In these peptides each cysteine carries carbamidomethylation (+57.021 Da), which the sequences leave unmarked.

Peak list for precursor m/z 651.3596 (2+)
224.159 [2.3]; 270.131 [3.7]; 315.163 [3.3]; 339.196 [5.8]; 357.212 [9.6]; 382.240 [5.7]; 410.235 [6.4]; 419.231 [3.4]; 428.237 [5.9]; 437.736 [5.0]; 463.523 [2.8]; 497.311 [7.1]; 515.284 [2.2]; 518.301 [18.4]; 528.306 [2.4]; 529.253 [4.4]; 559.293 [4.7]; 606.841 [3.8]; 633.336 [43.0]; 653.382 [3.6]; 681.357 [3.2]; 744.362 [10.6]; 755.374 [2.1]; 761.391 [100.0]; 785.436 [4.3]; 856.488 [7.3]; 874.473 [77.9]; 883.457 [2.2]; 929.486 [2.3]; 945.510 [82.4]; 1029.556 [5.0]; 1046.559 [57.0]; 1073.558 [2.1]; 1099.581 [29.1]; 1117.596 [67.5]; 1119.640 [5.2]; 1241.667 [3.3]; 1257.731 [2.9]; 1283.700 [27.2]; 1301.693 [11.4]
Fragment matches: 633.336 -> y5; 761.391 -> y6; 874.473 -> y7; 437.736 -> y7++; 945.510 -> y8; 1046.559 -> y9; 1117.596 -> y10; 357.212 -> b4; 744.362 -> y6-NH3; 1099.581 -> y10-H2O; 606.841 -> y11-H2O++; 339.196 -> b4-H2O; 410.235 -> b5-H2O
Likeliest peptide: ALATALQDVMIR
Probability: 0.99
Modified residues: none | Theoretical neutral mass: 1300.7173 Da | Error: -9.7 ppm | Explained intensity: 77% | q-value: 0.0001 | From protein: Valine--tRNA ligase, mitochondrial (PDIGIT_LOCUS2182, A0A9W4XL70) | Protein positions: 246-257 | Organism: Periconia digitata | Peptide ends: one end was not made by the enzyme | Order not fixed by the main ion series: A1-L2, D8-R12

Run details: Sampled organism(s): Periconia digitata. Protease for the digest: trypsin. Measurements were performed with timsTOF Pro as the instrument.